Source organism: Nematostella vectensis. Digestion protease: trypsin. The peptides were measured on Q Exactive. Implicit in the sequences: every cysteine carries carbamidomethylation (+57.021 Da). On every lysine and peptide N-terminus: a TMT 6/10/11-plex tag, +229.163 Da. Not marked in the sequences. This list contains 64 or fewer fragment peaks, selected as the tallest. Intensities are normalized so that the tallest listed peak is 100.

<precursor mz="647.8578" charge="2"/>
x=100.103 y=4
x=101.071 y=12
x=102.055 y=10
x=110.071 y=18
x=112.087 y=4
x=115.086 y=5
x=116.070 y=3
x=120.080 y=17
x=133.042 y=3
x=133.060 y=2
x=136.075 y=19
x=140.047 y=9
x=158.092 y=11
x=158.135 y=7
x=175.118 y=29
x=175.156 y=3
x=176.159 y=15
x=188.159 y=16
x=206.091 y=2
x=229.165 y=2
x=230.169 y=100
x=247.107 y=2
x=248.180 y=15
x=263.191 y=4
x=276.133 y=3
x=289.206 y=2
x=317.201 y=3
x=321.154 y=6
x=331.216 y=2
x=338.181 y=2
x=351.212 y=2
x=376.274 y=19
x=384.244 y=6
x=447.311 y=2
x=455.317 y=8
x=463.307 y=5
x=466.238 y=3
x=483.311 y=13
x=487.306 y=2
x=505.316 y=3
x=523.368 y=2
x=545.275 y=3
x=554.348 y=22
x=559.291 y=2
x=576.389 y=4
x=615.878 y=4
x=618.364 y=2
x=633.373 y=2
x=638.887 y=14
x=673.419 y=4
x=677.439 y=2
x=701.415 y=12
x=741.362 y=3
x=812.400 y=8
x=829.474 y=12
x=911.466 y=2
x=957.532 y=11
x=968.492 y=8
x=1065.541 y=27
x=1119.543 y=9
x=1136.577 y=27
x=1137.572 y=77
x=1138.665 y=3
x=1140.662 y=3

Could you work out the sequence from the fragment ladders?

At charge 2+, a precursor m/z of 647.8578 gives a neutral mass of 1293.701 Da.

The y series is read from the C-terminus and starts from water plus a proton (19.018):
y1 175.118: +156.100 = R
y2 338.181: +163.063 = Y
y3 466.238: +128.057 = Q
y5 741.362: +275.124 = possibly F + Q (order not shown)
y6 812.400: +71.038 = A
y7 911.466: +99.066 = V
y8 968.492: +57.026 = G
Taking the last y ion from MH+ leaves 326.22 = P with the terminal +229.16

b ions, from the N-terminus, starting at a proton (1.007):
b2 384.244: +383.237 = possibly G + P, after taking off the terminal +229.16 (order not shown)
b3 483.311: +99.067 = V
b4 554.348: +71.037 = A
b5 701.415: +147.067 = F
b6 829.474: +128.059 = Q
b7 957.532: +128.058 = Q
Gap between the last b ion and the whole peptide (MH+, less water): 319.17 = possibly R + Y (order not shown)

The matched sequence, PGVAFQQYR, has a theoretical mass of 1293.703 Da.

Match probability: 99%
Matched peaks: imm(Q) (101.071), imm(R-NH3) (112.087), imm(F) (120.080), imm(Y) (136.075), y1-NH3 (158.092), y1 (175.118), tag ion (230.169), y2-NH3 (321.154), y2 (338.181), b2 (384.244), a3 (455.317), y3 (466.238), b3 (483.311), b4 (554.348), a5 (673.419), b5 (701.415), y5 (741.362), y6 (812.400), b6 (829.474), y7 (911.466), b7 (957.532), y8 (968.492)